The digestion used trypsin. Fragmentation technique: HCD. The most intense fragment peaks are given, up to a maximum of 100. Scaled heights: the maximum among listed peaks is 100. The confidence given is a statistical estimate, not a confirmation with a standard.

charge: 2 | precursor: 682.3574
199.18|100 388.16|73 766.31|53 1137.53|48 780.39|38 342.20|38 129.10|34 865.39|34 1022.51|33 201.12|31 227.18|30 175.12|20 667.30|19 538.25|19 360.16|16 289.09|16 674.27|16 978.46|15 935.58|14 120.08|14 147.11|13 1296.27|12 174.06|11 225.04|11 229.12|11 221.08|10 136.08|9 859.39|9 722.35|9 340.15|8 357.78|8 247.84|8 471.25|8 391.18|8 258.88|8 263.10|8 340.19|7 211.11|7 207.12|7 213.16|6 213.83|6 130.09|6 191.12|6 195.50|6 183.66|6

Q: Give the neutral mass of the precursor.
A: The value is 1362.700 Da, the product of (m/z − 1.00728) and 2.

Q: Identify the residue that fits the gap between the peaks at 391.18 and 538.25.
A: The interval measures 147.07 and matches phenylalanine (F), residue mass 147.07.

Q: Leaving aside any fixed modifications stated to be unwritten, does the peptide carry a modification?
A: Yes. The peptide carries the following: deamidation on Q5.

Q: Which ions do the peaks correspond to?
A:
y1 +K: 147.11
y3 +DE: 391.18
y4 +F: 538.25
y5 +E: 667.30
y6 +L: 780.39
y8 +LQ[Deamidated]: 1022.51
y9 +D: 1137.53
b2 +IL: 227.18
b3 +D: 342.20
y1-H2O: 129.10
y1-NH3: 130.09
a2: 199.18
internal-LD-CO: 201.12
internal-LD: 229.12
internal-FD: 263.10
internal-LDLQ[Deamidated]: 471.25
imm. F: 120.08

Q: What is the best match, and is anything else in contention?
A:
#1 ILDLQ[Deamidated]LEFDEK - firm